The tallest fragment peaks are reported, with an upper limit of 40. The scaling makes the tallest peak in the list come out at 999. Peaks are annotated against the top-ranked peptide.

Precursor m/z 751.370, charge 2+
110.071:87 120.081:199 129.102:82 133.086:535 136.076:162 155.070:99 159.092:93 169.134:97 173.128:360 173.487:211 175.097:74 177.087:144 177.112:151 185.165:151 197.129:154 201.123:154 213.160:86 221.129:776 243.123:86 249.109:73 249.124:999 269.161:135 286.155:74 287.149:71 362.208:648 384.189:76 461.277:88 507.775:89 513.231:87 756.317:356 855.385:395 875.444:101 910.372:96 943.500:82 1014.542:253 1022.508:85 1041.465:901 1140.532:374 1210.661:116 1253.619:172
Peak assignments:
269.161,y2 +HL
384.189,y3 +D
513.231,y4 +E
756.317,y6 +NE
855.385,y7 +V
1041.465,y8 +W
1140.532,y9 +V
1253.619,y10 +L
249.124,b2 +TF
362.208,b3 +L
461.277,b4 +V
221.129,a2
185.165,internal LV-CO
213.160,internal LV
286.155,internal VW
110.071,Imm-H
120.081,Imm-F
159.092,Imm-W
Putative peptide: TFLVWVNEEDHL
Posterior probability: 99%
Molecular formula: C70H100N16O21
Theoretical neutral mass: 1500.7249 Da
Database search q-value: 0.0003
Protein match: Creatine kinase B-type (CKB, P12277)
Position in protein: 224-235
Protein's organism: Homo sapiens
Observed mass: 1500.725 Da
Cleavage: one end was not made by the enzyme

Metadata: The biological material was derived from Homo sapiens. Serum-free conditioned medium was reduced, alkylated and trypsin-digested. GAG-glycopeptides were enriched by SAX, desalted, and depolymerised with chondroitinase ABC and/or heparinase II/III. Samples were run by nanoLC C18 on an Orbitrap Fusion in positive mode with stepped-energy HCD (20–40%). Sample details: strain: SH-SY5Y; material: conditioned culture medium (secretome); genotype: wild type; medium: serum-free RPMI. Proteolysis: trypsin. Acquisition details: instrument Orbitrap Fusion, fragmentation HCD.